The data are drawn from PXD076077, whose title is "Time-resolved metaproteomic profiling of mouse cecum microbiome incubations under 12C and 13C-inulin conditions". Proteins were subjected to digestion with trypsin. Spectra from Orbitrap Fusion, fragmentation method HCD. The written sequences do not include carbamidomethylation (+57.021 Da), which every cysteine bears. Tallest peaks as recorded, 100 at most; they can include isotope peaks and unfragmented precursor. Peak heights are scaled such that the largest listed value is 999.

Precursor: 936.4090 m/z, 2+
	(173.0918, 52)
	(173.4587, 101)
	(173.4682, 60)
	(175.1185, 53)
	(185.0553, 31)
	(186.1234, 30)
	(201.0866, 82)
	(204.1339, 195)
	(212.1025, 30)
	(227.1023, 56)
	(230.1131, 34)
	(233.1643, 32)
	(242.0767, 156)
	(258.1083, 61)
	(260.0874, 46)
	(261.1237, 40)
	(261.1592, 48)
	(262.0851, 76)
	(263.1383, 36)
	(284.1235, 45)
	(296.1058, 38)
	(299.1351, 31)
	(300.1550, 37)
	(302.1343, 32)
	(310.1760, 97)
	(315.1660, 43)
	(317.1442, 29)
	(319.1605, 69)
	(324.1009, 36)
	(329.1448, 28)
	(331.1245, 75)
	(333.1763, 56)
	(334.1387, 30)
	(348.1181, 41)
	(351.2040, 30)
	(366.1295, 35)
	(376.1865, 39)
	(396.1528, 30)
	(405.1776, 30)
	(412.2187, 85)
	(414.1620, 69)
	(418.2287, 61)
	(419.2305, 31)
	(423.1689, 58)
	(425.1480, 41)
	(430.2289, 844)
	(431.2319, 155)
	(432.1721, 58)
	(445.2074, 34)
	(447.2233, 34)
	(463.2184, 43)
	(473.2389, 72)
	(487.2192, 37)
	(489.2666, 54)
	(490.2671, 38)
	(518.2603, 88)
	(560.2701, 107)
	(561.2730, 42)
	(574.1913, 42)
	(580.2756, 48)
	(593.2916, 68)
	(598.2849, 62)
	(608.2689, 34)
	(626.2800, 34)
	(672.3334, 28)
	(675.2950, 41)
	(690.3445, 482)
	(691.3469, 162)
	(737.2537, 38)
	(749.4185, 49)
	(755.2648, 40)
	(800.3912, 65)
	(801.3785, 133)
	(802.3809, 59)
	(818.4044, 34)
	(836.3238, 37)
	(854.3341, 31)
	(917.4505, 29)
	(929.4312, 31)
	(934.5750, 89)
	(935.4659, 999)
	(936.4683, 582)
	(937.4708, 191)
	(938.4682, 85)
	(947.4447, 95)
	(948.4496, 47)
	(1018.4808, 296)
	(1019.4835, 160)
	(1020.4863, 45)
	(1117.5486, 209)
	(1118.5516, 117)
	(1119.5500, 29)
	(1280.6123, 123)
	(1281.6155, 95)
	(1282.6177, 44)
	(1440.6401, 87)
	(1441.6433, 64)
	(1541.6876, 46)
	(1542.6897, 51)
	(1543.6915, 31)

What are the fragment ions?
y2 at 204.13, y3 at 333.18, y4 at 430.23, y5 at 593.29, y6 at 690.34, y7 at 818.40, y8 at 947.44, y9 at 1018.48, y10 at 1117.55, y11 at 1280.61, y12 at 1440.64, y13 at 1541.69, b3 at 260.09, b4 at 331.12, b5 at 432.17, b7 at 755.26, b8 at 854.33, y2-H2O at 186.12, y3-H2O at 315.17, y4-H2O at 412.22, y6-H2O at 672.33, y7-H2O at 800.39, y7-NH3 at 801.38, y8-H2O at 929.43, b2-H2O at 185.06, b3-H2O at 242.08, b5-H2O at 414.16, b6-H2O at 574.19, b7-H2O at 737.25, b8-H2O at 836.32, internal-AT at 173.09, internal-AE at 201.09, internal-GAT-H2O at 212.10, internal-PE at 227.10, internal-GAT at 230.11, internal-EQ at 258.11, internal-PY at 261.12, internal-TC at 262.09, internal-YV at 263.14, internal-PEG at 284.12, internal-CY-CO at 296.11, internal-VAE at 300.16, internal-SGAT at 317.14, internal-CY at 324.10, internal-AEQ at 329.14, internal-CYV at 423.17, internal-TCY at 425.15, internal-YVAE at 463.22, internal-PYPE at 487.22, y4 M+1 at 431.23, y6 M+1 at 691.35, y7-NH3 M+1 at 802.38, y8 M+1 at 948.45, y9 M+1 at 1019.48, y9 M+2 at 1020.49, y10 M+1 at 1118.55, y10 M+2 at 1119.55, y11 M+1 at 1281.62, y11 M+2 at 1282.62, y12 M+1 at 1441.64, y13 M+1 at 1542.69, y13 M+2 at 1543.69

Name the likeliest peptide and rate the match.
1) DSGATCYVAEQPYPEGK, 99%

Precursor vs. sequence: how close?
Compared with the calculated m/z (936.4094), the error amounts to -0.5 ppm.

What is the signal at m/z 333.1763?
The peak at m/z 333.1763 is assigned to y3, which represents the last 3 residues (EGK), charge 1+.